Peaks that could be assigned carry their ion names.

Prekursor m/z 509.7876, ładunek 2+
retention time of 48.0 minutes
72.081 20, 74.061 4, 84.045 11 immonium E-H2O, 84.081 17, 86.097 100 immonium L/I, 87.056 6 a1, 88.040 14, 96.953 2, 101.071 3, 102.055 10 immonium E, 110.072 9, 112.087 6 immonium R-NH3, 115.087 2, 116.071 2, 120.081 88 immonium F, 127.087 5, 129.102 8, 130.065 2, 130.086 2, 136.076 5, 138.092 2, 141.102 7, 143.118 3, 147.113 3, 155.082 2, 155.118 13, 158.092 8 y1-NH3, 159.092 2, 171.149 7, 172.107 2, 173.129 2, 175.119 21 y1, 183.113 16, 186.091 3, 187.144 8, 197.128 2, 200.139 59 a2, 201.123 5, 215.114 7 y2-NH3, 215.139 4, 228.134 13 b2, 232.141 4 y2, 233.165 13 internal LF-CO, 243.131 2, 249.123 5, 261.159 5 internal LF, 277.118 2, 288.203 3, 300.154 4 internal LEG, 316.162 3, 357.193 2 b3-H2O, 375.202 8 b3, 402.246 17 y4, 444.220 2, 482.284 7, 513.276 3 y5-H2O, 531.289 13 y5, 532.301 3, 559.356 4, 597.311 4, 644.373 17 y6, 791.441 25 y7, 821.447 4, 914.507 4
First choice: NLFLEGLGR, 99%
Modified residues: none
Formula: C46H75N13O13
Theoretical neutral mass: 1017.5607 Da
Matched intensity: 66%
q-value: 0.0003
Precursor neutral mass: 1017.561 Da

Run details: The protein sample was treated with trypsin for digestion. Fragmentation used: HCD.